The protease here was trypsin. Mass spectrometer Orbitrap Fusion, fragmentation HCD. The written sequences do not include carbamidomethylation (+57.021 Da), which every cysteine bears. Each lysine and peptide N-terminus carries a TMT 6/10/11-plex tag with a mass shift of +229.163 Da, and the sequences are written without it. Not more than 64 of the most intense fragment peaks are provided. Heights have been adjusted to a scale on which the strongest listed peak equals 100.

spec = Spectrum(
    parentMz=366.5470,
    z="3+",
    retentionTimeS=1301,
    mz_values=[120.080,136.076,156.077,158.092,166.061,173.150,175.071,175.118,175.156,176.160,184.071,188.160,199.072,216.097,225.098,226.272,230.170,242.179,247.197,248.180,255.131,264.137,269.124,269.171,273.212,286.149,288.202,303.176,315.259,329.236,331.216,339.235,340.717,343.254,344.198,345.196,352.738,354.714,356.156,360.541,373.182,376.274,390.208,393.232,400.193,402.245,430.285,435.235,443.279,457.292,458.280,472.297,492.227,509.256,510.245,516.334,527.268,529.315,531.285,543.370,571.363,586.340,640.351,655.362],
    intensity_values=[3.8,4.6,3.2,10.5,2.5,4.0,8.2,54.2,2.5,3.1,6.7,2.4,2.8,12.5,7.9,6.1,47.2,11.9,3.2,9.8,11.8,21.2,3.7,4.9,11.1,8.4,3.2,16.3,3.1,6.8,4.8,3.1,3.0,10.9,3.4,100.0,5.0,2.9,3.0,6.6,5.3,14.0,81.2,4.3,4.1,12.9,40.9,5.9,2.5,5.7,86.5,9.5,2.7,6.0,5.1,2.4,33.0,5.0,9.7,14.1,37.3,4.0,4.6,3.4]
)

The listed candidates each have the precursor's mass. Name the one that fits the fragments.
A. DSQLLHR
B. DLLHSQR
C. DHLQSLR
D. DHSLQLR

(B)

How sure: 99%
Explained peaks: y_1 175.118 | y_2 303.176 | y_3 390.208 | y_4 527.268 | y_4^2 264.137 | y_5 640.351 | b_1 345.196 | b_2 458.280 | b_3 571.363 | b_4^2 354.714 | y_1-NH3 158.092 | y_2-NH3 286.149 | y_3-NH3 373.182 | y_4-H2O 509.256 | y_4-NH3 510.245 | y_4-H2O^2 255.131 | a_2 430.285 | a_3 543.370 | p-H2O^3 360.541 | internal-SQ 216.097 | internal-HS 225.098 | whole tag 230.170